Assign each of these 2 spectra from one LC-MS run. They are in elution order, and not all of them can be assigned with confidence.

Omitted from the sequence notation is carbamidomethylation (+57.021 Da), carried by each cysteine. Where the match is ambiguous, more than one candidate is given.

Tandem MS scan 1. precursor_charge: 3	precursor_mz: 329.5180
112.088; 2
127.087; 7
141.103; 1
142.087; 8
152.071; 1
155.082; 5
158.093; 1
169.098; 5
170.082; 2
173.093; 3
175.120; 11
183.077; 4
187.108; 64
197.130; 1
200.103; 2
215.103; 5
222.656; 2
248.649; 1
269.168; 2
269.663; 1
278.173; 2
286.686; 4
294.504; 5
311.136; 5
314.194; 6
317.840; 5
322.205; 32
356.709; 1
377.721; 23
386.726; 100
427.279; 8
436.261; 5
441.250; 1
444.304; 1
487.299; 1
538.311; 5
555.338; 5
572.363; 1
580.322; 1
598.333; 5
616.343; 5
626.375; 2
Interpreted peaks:
175.120,y1
444.304,y3
222.656,y3^2
572.363,y4
286.686,y4^2
322.205,y5^2
386.726,y6^2
436.261,y7^2
215.103,b2
158.093,y1-17
314.194,y2-17
427.279,y3-17
555.338,y4-17
278.173,y4-17^2
626.375,y5-17
377.721,y6-18^2
187.108,a2
200.103,int. AQ
112.088,imm(R-17)
Peptide candidates:
- DVEAQLRR - firm
Bond coverage: 6 of 7
From protein: Baculoviral IAP repeat-containing protein 7 (BIRC7, Q96CA5)
Residues: 238-245
Species: Homo sapiens

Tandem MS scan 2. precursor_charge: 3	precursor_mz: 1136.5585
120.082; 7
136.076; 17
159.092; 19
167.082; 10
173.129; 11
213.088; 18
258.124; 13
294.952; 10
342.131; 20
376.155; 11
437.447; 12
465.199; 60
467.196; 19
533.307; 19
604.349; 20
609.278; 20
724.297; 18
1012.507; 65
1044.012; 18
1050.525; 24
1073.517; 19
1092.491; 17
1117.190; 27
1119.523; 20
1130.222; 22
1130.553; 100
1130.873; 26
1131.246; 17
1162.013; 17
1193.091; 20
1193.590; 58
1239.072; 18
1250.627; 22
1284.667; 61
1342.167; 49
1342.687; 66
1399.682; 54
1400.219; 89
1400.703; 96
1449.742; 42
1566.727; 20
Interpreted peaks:
604.349,y6
1119.523,y11
1044.012,y19^2
1193.091,y22^2
1342.167,y25^2
1399.682,y26^2
258.124,b2
609.278,b5
724.297,b6
1566.727,y29-17^2
1130.222,p-18^3
1130.553,p-17^3
159.092,imm(W)
1193.590,y22^2 M+1
Peptide candidates:
- AWDHVDGQILGQLRPLTEEEEEEGAGATLSR via the M+1 peak - tentative

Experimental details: The sample comes from Homo sapiens. Protease used: trypsin. Fragmentation | HCD.